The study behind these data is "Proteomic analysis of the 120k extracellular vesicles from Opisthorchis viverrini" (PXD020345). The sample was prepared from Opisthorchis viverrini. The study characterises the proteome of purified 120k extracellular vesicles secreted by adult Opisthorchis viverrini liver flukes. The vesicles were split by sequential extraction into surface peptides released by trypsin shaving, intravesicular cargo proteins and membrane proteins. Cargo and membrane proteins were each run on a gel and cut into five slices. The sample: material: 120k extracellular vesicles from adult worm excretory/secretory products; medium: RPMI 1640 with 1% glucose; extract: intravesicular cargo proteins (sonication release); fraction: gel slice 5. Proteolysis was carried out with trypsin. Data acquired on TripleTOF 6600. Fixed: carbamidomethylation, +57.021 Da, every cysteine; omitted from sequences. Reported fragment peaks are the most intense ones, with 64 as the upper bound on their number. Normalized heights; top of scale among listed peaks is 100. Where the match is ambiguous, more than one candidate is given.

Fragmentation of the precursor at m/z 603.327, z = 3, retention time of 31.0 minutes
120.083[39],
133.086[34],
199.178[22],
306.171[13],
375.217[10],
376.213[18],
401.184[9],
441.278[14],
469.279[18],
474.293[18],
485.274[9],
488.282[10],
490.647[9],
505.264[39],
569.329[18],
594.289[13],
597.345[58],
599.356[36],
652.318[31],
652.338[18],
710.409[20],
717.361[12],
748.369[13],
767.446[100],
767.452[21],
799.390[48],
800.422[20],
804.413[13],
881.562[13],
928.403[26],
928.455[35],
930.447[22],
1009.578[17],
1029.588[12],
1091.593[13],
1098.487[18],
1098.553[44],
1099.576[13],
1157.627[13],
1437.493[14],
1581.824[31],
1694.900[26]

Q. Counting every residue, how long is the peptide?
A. Residue count: 16.

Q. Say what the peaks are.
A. 376.213 is y4, 505.264 is y5, 652.338 is y6, 799.390 is y7, 928.455 is y8, 1098.553 is y10, 469.279 is b4, 597.345 is b5, 710.409 is b6, 767.452 is b7, 1009.578 is b9, 375.217 is b7-H2O++, 120.083 is imm(F)

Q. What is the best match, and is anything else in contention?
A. {"RLAQQLGLEFFEASAK": "confident, 99%"}

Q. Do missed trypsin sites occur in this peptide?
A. Yes, 1; the enzyme did not cut after R1.

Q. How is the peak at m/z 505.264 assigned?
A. The identity of the m/z 505.264 peak is y5: the last 5 residues (EASAK), charge 1+.